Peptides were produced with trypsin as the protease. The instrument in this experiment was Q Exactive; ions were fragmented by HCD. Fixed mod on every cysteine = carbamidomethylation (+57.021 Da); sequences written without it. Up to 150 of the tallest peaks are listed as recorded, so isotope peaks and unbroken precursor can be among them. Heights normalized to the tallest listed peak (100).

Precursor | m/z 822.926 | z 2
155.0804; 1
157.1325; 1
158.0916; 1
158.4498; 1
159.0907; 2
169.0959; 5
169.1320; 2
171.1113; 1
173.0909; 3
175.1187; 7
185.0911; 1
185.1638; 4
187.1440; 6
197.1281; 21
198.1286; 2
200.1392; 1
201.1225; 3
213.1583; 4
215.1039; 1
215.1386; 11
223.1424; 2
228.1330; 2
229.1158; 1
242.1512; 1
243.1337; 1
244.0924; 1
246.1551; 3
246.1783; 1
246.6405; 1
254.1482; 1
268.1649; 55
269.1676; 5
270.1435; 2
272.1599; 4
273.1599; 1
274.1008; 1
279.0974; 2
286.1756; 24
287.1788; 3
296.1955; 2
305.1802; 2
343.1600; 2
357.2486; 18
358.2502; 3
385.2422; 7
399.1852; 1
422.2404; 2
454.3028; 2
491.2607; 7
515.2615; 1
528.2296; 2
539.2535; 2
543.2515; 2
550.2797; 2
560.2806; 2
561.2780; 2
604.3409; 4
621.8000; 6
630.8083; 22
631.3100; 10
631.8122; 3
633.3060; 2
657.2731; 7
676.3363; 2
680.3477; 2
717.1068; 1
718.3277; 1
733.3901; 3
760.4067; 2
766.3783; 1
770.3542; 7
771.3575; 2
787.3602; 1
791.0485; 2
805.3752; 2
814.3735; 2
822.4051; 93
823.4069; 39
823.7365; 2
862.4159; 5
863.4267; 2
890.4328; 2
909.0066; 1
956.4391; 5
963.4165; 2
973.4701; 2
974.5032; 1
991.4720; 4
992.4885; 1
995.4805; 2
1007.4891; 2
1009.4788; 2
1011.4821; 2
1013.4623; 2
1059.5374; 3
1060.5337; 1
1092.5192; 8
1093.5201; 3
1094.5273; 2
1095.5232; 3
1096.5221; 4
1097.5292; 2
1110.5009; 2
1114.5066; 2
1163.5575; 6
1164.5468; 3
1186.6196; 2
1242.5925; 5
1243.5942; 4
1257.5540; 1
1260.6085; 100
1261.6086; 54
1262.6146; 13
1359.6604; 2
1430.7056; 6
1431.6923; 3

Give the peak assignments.
y3 at 305.1802, y4 at 491.2607, y5 at 604.3409, y6 at 733.3901, y7 at 862.4159, y8 at 991.4720, y9 at 1092.5192, y10 at 1163.5575, y11 at 1260.6085, y11++ at 630.8083, y12 at 1359.6604, y12++ at 680.3477, y13 at 1430.7056, y14++ at 766.3783, b2 at 215.1386, b3 at 286.1756, b4 at 385.2422, y8-H2O at 973.4701, y11-H2O at 1242.5925, y11-H2O++ at 621.8000, b2-H2O at 197.1281, b3-H2O at 268.1649, a2 at 187.1440, a4 at 357.2486, internal TA-H2O at 155.0804, internal PA at 169.0959, internal AV at 171.1113, internal TA at 173.0909, internal EI at 243.1337, internal TAV-H2O at 254.1482, internal PAT at 270.1435, internal TAV at 272.1599, internal PATE at 399.1852, internal PATEE at 528.2296, internal PATEEE at 657.2731, Imm-W at 159.0907, b3-H2O 13C at 269.1676, b3 13C at 287.1788, a4 13C at 358.2502, y11++ 13C at 631.3100, y11++ 13C2 at 631.8122, y7 13C at 863.4267, y9 13C at 1093.5201, y9 13C2 at 1094.5273, y11-H2O 13C at 1243.5942, y11 13C at 1261.6086, y11 13C2 at 1262.6146

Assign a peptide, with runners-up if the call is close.
1. ITAVPATEEEIWGTK (prob. 99%)

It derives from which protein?
Stem-specific protein TSJT1 (LOC104216878, A0A1U7VTR5, Nicotiana sylvestris), residues 209 to 223.

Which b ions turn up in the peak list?
b2, b3 and b4.